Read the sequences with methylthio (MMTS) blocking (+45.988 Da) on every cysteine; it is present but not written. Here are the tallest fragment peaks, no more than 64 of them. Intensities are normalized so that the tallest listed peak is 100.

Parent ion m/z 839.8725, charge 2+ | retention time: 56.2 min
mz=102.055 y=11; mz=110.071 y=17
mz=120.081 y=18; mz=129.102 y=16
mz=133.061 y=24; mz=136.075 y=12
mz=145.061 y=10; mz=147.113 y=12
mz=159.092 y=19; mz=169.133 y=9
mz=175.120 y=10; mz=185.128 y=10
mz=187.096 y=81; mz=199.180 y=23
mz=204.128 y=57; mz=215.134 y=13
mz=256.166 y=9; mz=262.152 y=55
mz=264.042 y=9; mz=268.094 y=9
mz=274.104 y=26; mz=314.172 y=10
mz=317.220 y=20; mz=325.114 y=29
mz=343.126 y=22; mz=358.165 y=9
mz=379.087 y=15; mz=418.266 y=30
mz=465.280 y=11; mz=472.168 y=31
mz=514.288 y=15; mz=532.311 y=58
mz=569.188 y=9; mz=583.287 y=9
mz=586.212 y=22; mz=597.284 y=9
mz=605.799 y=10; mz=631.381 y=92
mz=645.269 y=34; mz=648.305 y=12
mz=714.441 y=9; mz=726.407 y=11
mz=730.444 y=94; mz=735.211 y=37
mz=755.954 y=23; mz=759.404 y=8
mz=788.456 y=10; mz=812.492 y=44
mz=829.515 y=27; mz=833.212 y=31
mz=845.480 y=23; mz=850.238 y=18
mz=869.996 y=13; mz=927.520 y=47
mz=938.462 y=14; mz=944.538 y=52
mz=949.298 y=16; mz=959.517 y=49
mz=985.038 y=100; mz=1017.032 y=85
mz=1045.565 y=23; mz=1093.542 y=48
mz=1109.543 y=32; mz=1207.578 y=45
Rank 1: (pyro)-QSSGENCDVVVNTLGK
ID confidence: 0.99
Modified residues: cyclisation to pyroglutamate on the N-terminus; Elemental formula: C67H111N19O27S2; Mass error: -2.0 ppm; Bond coverage: 11 of 15; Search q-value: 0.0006; Organism: Homo sapiens; Order not shown by the fragments: Q1-G4, L14-G15
Assigned peaks: {"y(7)": 730.444, "y(6)": 631.381, "y(5)": 532.311, "y(9)": 944.538, "y(10)": 1093.542, "y(9)-NH3": 927.520, "y(11)": 1207.578, "y(8)-NH3": 812.492, "b(7)": 735.211, "b(8)-NH3": 833.212, "b(5)": 472.168, "y(4)": 418.266, "b(4)-H2O": 325.114, "y(8)": 829.515, "SGE internal": 274.104, "b(4)": 343.126, "b(6)": 586.212, "y(3)": 317.220, "b(8)": 850.238, "b(9)": 949.298, "y(1)-H2O": 129.102, "y(1)": 147.113, "immonium E": 102.055, "SG internal": 145.061, "DVV internal": 314.172, "b(6)-NH3": 569.188, "b(3)-H2O": 268.094}

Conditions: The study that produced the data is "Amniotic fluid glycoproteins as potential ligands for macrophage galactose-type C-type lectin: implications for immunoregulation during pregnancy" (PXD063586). Sample species: Homo sapiens. Sample details: material: amniotic fluid. Digestion enzyme: trypsin. Instrument used: Orbitrap Exploris 480.